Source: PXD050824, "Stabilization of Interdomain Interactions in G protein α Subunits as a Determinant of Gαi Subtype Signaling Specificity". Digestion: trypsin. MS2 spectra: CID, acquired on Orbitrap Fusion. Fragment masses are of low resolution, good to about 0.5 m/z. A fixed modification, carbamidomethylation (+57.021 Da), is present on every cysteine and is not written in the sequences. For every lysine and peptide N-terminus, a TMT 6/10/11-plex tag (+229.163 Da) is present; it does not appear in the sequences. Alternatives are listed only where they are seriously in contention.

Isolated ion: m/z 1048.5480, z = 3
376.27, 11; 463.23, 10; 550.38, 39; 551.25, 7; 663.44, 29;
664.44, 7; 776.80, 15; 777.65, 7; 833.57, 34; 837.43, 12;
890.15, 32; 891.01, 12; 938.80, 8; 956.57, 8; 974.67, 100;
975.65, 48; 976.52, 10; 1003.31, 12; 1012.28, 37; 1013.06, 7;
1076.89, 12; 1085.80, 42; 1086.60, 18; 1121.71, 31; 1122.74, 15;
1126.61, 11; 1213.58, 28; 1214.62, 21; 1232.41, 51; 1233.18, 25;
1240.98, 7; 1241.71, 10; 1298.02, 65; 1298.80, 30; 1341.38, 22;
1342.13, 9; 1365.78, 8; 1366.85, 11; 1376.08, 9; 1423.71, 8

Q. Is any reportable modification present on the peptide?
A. The answer is no.

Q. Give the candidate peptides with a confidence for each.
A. ETETFSDSSPIEIIDEFPTLISSK, probability 99%

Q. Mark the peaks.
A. 376.27 (y1), 550.38 (y3), 663.44 (y4), 974.67 (y7), 1121.71 (y8), 1365.78 (y10), 837.43 (b5), 1126.61 (b8), 1213.58 (b9), 1423.71 (b11), 776.80 (b12++), 833.57 (b13++), 890.15 (b14++), 1012.28 (b16++), 1085.80 (b17++), 1240.98 (b20++), 1298.02 (b21++), 1341.38 (b22++), 956.57 (y7-H2O), 1003.31 (b16-H2O++), 1232.41 (b20-H2O++), 463.23 (y2 or b6++), 551.25 (y3 isotope), 664.44 (y4 isotope), 975.65 (y7 isotope), 1122.74 (y8 isotope), 1214.62 (b9 isotope)

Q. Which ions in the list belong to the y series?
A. y1, y3, y4, y7, y8 and y10.